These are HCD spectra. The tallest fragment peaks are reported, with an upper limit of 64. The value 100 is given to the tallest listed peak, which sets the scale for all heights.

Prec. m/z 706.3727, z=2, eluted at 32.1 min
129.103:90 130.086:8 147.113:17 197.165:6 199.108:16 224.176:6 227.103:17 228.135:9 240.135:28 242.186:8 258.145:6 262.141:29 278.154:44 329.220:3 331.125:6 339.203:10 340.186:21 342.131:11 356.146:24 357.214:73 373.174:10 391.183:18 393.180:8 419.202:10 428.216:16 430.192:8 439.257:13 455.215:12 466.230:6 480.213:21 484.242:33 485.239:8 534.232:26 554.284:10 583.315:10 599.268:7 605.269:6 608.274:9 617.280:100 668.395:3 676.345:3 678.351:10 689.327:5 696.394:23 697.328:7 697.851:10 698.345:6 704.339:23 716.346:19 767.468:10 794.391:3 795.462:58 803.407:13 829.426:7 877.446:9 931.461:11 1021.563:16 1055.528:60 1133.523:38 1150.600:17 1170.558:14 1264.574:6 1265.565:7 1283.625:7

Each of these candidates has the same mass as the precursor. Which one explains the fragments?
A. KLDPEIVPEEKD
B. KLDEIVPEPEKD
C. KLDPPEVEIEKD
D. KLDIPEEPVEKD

Option A. Match counts for b and y ions: 15 for A, 11 for B, 9 for C and 11 for D.

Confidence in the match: almost certain
Fragment annotation:
199.108	internal PE-CO
224.176	b2-H2O
227.103	internal PE
240.135	internal EK-H2O
242.186	b2
258.145	internal EK
262.141	y2
329.220	a3
339.203	b3-H2O
340.186	b3-NH3
342.131	internal DPE
356.146	internal PEE
357.214	b3
373.174	y3-H2O
391.183	y3
439.257	internal PEIV
455.215	internal LDPE
484.242	internal PEEK
583.315	b5
599.268	y5-H2O
617.280	y5
668.395	a6
696.394	b6
697.851	precursor-NH3 2+
698.345	y6-H2O
716.346	y6
767.468	a7
795.462	b7
829.426	y7
1021.563	b9
1055.528	y9
1150.600	b10
1170.558	y10
1283.625	y11